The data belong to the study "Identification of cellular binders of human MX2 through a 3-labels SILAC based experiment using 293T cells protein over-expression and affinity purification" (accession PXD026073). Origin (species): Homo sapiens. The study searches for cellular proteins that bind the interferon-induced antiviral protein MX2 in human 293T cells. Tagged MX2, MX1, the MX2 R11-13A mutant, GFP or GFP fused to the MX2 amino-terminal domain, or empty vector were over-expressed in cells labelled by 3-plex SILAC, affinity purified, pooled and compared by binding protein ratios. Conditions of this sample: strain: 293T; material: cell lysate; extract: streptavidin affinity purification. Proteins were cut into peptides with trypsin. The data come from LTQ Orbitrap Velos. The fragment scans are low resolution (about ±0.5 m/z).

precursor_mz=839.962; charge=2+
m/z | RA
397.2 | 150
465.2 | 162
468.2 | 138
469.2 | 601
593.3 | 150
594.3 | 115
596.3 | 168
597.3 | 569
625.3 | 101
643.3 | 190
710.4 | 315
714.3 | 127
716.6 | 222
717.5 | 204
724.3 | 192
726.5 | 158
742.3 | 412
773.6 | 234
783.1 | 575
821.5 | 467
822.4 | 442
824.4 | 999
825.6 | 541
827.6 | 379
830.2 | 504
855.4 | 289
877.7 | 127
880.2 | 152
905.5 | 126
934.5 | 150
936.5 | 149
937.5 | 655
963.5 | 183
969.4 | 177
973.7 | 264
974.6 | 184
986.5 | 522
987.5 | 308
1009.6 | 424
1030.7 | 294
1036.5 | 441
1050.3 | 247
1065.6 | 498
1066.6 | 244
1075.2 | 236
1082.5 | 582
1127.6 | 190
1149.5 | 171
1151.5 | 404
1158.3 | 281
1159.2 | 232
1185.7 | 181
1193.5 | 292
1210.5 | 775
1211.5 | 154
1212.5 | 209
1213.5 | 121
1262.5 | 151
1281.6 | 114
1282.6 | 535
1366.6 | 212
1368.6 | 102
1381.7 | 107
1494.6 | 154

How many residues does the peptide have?
A total of 15 residues.

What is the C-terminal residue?
R, arginine.

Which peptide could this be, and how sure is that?
- SPLVMDVLNIQGVQR[+10.0083]	99%

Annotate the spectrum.
469.2: y4, 597.3: y5, 710.4: y6, 824.4: y7, 937.5: y8, 1036.5: y9, 1151.5: y10, 1282.6: y11, 1381.7: y12, 397.2: b4, 643.3: b6, 742.3: b7, 855.4: b8, 969.4: b9, 1082.5: b10, 1210.5: b11, 1366.6: b13, 625.3: b6-H2O, 724.3: b7-H2O, 1193.5: b11-NH3, 714.3: a7, 825.6: y7 iso1, 1211.5: b11 iso1

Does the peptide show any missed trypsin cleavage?
None.